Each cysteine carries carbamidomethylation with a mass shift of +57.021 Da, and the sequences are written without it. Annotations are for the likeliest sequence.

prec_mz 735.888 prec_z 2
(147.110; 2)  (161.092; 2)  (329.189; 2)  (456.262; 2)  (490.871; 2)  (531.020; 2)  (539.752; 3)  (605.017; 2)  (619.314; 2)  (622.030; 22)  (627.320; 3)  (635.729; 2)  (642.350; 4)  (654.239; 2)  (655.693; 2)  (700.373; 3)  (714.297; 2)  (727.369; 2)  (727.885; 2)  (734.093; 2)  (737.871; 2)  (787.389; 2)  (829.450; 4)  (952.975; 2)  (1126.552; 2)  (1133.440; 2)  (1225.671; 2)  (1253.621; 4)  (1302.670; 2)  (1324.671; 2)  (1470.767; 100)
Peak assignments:
  147.110 y1 +K
  642.350 y6
  1302.670 y11
  700.373 y12 2+ +P
  1253.621 b11
  627.320 b11 2+
  1324.671 b12 +A
  727.369 prec-NH3 2+
  1470.767 prec
Best candidate: APFDERLPAQQAK (high)
PTMs: none | Theoretical neutral mass: 1469.7627 Da | Intensity explained: 65% | Backbone bonds with an ion: 5 of 12 | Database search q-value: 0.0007

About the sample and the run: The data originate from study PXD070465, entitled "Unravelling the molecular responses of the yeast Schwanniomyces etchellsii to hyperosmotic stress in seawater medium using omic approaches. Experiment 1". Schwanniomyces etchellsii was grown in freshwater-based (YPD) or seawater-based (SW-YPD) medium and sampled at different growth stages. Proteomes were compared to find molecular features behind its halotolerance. The sample: organism: Schwanniomyces etchellsii; strain: CECT 11406; material: yeast cells. Digested with trypsin. What were the spectra measured on? TripleTOF 6600+.